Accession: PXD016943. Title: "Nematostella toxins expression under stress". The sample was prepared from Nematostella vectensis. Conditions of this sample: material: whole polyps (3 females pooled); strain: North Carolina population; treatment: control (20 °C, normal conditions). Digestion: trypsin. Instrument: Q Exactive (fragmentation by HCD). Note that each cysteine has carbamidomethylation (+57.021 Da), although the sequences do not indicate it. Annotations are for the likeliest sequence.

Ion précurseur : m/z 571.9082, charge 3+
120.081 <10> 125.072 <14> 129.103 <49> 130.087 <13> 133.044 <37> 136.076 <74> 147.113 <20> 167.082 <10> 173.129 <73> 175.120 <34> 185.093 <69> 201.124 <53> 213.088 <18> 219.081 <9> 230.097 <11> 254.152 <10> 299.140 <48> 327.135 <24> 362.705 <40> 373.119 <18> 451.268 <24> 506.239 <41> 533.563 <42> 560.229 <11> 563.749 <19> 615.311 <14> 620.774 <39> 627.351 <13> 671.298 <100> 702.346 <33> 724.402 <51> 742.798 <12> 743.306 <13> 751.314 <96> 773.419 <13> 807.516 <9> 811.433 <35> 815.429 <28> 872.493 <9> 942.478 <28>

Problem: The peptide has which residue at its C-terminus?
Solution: Arginine, i.e. R.

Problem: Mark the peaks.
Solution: 671.30 y10^2 | 751.31 y11^2 | 136.08 Imm-Y | 185.09 a2 | 533.56 y12^3 | 506.24 y7^2 | 620.77 y9^2 | 133.04 Imm-C(cam) | 175.12 y1 | 451.27 y3 | 563.75 y8^2 | 213.09 b2 | 373.12 b3 | 743.31 y11-NH3^2 iso1 | 742.80 y11-NH3^2

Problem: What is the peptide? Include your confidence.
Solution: DPCTNDCERDYLR
Confidence: confident